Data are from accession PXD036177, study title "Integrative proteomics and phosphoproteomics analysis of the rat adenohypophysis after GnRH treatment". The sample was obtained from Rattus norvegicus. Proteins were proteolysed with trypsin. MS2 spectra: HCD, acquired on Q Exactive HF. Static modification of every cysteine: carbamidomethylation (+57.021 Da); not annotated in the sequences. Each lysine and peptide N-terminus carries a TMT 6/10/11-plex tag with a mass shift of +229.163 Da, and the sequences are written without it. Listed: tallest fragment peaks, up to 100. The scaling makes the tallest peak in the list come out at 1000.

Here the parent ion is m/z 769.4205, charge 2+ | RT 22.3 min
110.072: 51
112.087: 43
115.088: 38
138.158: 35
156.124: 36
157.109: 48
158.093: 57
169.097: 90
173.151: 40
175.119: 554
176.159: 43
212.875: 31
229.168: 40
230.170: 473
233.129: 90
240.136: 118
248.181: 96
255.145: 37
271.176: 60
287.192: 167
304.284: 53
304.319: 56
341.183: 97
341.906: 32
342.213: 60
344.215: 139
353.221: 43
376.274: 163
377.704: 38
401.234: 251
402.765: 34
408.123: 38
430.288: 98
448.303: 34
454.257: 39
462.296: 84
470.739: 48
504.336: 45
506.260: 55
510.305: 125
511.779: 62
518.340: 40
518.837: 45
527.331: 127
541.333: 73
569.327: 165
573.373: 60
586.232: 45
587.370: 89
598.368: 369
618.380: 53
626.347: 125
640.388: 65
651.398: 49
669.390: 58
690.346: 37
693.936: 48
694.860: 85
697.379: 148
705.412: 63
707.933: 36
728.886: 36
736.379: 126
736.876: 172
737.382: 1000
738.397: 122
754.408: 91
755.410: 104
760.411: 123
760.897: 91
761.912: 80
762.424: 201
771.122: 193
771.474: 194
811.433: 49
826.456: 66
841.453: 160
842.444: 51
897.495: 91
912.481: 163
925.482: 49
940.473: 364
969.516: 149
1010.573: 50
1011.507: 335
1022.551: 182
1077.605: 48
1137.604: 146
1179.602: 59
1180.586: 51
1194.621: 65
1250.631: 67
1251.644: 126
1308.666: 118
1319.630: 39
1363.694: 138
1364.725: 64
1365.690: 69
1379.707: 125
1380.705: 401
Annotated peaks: {"112.087": "Imm-R-NH3", "157.109": "y1-H2O", "158.093": "y1-NH3", "169.097": "int PA", "175.119": "y1", "230.170": "cleaved tag", "240.136": "int APA", "271.176": "y2-NH3", "287.192": "b1", "342.213": "y3-NH3", "344.215": "b2", "353.221": "int PAAL", "401.234": "b3", "510.305": "y5-NH3", "511.779": "y12-H2O^2+", "527.331": "y5", "541.333": "a5", "569.327": "b5", "598.368": "y6", "626.347": "b6", "669.390": "a7", "697.379": "b7", "754.408": "b8", "760.411": "parent-H2O^2+", "760.897": "parent-NH3^2+", "811.433": "b9", "841.453": "y9", "912.481": "y10", "940.473": "b10", "969.516": "y11", "1011.507": "b11", "1022.551": "y12-H2O", "1137.604": "y13", "1179.602": "b13", "1194.621": "y14", "1250.631": "b14", "1251.644": "y15"}
Proposed peptides:
#1 GGGPAGAGGEAPAALR, probability 0.99
Mods: only the fixed ones
Mass error: +3.4 ppm
Matched intensity: 49%
Protein's organism: Rattus norvegicus
Precursor neutral mass: 1536.826 Da
Residues whose order the peaks leave open: P4-A5, P12-A13